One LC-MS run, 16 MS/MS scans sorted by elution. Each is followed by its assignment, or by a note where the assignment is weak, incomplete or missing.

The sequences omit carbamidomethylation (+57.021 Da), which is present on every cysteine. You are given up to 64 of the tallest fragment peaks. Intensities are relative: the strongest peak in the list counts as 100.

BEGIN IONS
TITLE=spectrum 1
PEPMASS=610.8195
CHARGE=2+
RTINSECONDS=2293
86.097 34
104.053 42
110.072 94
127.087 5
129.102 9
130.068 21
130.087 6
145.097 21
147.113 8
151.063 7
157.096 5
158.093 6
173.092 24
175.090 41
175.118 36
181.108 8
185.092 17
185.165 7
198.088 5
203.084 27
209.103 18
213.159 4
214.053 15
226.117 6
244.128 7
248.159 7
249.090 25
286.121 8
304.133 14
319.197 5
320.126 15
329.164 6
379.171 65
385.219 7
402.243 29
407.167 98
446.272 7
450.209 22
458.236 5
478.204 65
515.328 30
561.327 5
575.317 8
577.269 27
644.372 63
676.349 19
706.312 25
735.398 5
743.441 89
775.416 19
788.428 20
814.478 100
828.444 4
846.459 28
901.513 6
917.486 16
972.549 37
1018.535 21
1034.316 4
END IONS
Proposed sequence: MATAAVDELATK
Estimated probability: 85%
Elemental formula: C51H89N13O19S
Error: +10.3 ppm
Matched intensity: 24%
Stretches of unproven order: M1-A2, E8-L9
Assigned peaks:
imm. L/I 86.097
imm. M 104.053
y1-H2O 129.102
y1-NH3 130.087
y1 147.113
a2 175.090
b2 203.084
internal ATA-H2O 226.117
internal ATA 244.128
y2 248.159
b3-H2O 286.121
b3 304.133
y3 319.197
y5 561.327
y6 676.349
y7 775.416
y8-H2O 828.444
y8 846.459
y9 917.486
y10 1018.535

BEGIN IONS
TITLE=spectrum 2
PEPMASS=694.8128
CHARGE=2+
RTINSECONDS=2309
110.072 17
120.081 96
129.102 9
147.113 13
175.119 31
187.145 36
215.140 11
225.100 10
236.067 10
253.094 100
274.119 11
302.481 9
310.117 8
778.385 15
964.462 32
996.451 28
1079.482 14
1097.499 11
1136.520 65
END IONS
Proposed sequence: DHGDWSSNIAMR
Estimated probability: 85%
Elemental formula: C57H85N19O20S
Error: +12.3 ppm
Matched intensity: 58%
Stretches of unproven order: D1-H2, S6-M11
Assigned peaks:
imm. H 110.072
y1 175.119
a2 225.100
b2 253.094
internal WS 274.119
b3 310.117
y7 778.385
y8 964.462
y9 1079.482
y10 1136.520

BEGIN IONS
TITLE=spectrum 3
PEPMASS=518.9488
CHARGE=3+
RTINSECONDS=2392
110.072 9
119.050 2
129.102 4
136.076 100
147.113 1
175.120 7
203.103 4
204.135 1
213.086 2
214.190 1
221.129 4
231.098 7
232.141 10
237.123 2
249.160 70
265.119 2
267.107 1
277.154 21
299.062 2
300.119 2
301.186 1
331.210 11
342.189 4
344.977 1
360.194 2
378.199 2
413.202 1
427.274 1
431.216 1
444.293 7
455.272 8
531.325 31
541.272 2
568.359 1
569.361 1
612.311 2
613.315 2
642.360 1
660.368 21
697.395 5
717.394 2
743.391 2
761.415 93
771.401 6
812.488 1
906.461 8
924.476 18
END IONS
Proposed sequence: LTSDDVVRHSLVGR via the M+1 peak
Estimated probability: 60%
Assigned peaks:
imm. H 110.072
y1 175.120
y2 232.141
y3 331.210
y4 444.293
y5 531.325

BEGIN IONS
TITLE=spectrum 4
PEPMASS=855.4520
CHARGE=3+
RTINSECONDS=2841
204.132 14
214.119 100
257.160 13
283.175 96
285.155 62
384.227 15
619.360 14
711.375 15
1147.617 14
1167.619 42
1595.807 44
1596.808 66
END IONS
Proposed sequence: AAAAVNSTPGKPPYAPYISADRFAK via the M+1 peak
Estimated probability: 60%
Assigned peaks:
b3 214.119
a4 257.160
internal PGK 283.175
b4 285.155
b5 384.227
y10 1167.619
y14 1595.807
y14 isotope 1596.808

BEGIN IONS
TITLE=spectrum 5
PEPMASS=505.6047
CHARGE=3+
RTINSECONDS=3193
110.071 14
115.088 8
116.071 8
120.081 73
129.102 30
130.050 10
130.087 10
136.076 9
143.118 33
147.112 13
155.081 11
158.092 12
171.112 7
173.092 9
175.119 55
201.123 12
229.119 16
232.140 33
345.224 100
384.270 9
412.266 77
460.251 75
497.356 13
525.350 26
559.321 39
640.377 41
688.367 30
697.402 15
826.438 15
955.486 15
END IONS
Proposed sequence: RGVVIDGEEVDLGR via the M+1 peak
Estimated probability: 99%
Elemental formula: C63H108N20O23
Matched intensity: 76%
Stretches of unproven order: R1-V4
Assigned peaks:
internal LG-CO 143.118
y1-NH3 158.092
internal LG 171.112
y1 175.119
internal ID-CO 201.123
internal ID 229.119
y2 232.140
y3 345.224
a4 384.270
b4 412.266
y4 460.251
a5 497.356
b5 525.350
y5 559.321
b6 640.377
y6 688.367
b7 697.402
b8 826.438
b9 955.486

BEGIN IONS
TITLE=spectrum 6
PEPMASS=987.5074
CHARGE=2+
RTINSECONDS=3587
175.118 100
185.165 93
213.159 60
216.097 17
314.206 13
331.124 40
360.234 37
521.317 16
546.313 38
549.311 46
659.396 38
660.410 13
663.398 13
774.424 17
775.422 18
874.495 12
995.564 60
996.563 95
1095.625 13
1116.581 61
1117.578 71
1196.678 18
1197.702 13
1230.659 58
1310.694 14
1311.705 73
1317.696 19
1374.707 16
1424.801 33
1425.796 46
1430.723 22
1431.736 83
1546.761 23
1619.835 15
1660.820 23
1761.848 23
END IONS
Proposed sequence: VITNDGGSIEN[+0.9840]VDIWGKR
Estimated probability: 60%
Assigned peaks:
y1 175.118
a2 185.165
b2 213.159
internal TN 216.097
b3 314.206
internal TND 331.124
y3 360.234
y4 546.313
y5 659.396
y6 774.424
y9 1117.578
y10 1230.659
y11 1317.696
y12 1374.707
y13 1431.736
y14 1546.761
y15 1660.820
y16 1761.848

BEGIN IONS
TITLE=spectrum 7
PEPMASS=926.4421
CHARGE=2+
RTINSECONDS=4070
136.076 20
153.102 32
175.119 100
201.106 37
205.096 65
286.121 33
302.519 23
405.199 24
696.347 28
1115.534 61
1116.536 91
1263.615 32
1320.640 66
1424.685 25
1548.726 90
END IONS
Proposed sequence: unknown

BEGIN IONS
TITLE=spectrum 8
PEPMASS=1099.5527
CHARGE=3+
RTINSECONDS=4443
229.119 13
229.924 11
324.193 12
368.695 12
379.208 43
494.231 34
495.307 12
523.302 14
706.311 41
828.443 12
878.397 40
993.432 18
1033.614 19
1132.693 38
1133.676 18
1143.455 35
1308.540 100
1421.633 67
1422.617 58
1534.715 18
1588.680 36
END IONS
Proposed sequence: KTGHVAVLQVVKDEEGAIIGEEDATPDDFGR via the M+1 peak
Estimated probability: 85%
Elemental formula: C142H227N39O51
Matched intensity: 68%
Stretches of unproven order: K1-V5, A6-V10, K12-A17, G20-E22, A24-T25, P26-D27, F29-R31
Assigned peaks:
y3 379.208
y4 494.231
a5 495.307
b5 523.302
y6 706.311
y8 878.397
y9 993.432
b10 1033.614
b11 1132.693
y12 1308.540
y13 1421.633
y14 1534.715

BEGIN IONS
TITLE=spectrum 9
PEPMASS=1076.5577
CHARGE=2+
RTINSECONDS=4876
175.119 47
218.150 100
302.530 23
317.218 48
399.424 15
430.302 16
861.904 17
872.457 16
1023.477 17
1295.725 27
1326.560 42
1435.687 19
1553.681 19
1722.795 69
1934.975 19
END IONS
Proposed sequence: unknown

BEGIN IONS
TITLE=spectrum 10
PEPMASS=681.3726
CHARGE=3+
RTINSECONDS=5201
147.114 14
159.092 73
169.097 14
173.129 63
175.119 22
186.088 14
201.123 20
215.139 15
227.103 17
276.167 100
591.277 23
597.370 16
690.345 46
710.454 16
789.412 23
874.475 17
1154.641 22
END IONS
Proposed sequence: RLVEVLENAEVVVAEDTR via the M+1 peak
Estimated probability: 90%
Elemental formula: C87H149N25O31
Matched intensity: 54%
Stretches of unproven order: R1-V5, E7-V11, A14-D16
Assigned peaks:
y1 175.119
internal NA 186.088
y2 276.167
y5 591.277
b5 597.370
y6 690.345
b6 710.454
y7 789.412
b16-H2O(2+) 874.475

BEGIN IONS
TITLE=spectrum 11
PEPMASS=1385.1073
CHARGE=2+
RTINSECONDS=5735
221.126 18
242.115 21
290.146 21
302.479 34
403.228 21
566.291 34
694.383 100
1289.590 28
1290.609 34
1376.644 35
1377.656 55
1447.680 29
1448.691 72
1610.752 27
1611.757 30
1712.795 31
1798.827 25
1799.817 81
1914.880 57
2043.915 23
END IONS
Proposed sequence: GTTFDGFEDSTYASGEFFDKYIDR via the M+1 peak
Estimated probability: 90%
Elemental formula: C125H170N28O44
Matched intensity: 71%
Stretches of unproven order: G1-D9, S10-T11, S14-D19, D23-R24
Assigned peaks:
b3-H2O 242.115
y2 290.146
y3 403.228
y4 566.291
y5 694.383
y11 1376.644
y11 isotope 1377.656
y12 1447.680
y12 isotope 1448.691
y13 1610.752
y13 isotope 1611.757
y15 1798.827
y15 isotope 1799.817

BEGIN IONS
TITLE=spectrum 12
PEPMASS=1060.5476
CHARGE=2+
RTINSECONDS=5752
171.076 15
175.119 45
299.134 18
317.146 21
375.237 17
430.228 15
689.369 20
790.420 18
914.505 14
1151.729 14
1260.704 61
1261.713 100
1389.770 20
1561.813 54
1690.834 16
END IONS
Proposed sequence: STQLEGDQ[+0.9840]PLFITQWTVR
Estimated probability: 70%
Runners-up: STQLEGDQPLFITQWTVR via the M+1 peak (20%)
Assigned peaks (first sequence):
b2-H2O 171.076
y1 175.119
b3-H2O 299.134
b3 317.146
y3 375.237
b4 430.228
y5 689.369
y6 790.420
y10 1260.704
y11 1389.770
y13 1561.813
y14 1690.834

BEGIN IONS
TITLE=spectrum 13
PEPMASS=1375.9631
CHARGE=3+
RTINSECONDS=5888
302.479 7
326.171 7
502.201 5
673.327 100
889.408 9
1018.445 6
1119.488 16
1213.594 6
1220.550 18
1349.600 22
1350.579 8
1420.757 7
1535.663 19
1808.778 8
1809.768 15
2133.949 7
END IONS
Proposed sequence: TDKNTLSEGLTASLQDDTTPEVSWWETTETDPGGDATR via the M+1 peak
Estimated probability: 50%
Runners-up: TDKN[+0.9840]TLSEGLTASLQDDTTPEVSWWETTETDPGGDATR (5%)
Assigned peaks (first sequence):
internal PEV 326.171
y7 673.327
y9 889.408
y10 1018.445
y11 1119.488
b12-H2O 1213.594
y12 1220.550
y13 1349.600
y14 1535.663
y16 1808.778
y16 isotope 1809.768
y19 2133.949

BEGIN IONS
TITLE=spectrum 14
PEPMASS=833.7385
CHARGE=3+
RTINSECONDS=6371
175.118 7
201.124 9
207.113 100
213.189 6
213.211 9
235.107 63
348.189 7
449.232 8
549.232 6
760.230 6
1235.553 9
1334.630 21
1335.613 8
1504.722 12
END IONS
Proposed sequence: SFISGADFAVAVVDEIEQGNHHR via the M+1 peak
Estimated probability: 25%
Runners-up: SFISGADFAVAVVDEIEQGN[+0.9840]HHR (20%); SFISGADFAVAVVDEIEQ[+0.9840]GNHHR (15%)
Assigned peaks (first sequence):
y1 175.118
internal IS 201.124
a2 207.113
b2 235.107
b3 348.189
y3 449.232

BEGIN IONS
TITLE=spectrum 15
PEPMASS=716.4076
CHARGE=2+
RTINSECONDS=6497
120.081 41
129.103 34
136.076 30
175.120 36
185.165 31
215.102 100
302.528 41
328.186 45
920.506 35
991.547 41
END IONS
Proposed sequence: no reliable match

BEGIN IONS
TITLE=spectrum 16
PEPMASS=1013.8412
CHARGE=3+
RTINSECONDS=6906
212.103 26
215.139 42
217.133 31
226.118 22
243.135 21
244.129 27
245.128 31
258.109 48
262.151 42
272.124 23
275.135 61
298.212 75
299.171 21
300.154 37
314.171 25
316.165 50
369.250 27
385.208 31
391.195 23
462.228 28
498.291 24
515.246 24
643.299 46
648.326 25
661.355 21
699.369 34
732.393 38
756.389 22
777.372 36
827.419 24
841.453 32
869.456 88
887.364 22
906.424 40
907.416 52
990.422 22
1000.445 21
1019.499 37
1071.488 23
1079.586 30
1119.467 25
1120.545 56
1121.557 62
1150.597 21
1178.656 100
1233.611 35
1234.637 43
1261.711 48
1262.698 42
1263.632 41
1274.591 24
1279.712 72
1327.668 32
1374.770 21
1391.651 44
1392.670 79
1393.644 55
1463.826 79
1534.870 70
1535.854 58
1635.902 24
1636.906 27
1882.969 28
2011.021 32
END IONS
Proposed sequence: unidentified

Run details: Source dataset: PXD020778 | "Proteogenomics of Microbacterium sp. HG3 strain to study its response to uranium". Organism(s): Microbacterium sp. enzyme=trypsin. Which instrument? Q Exactive HF.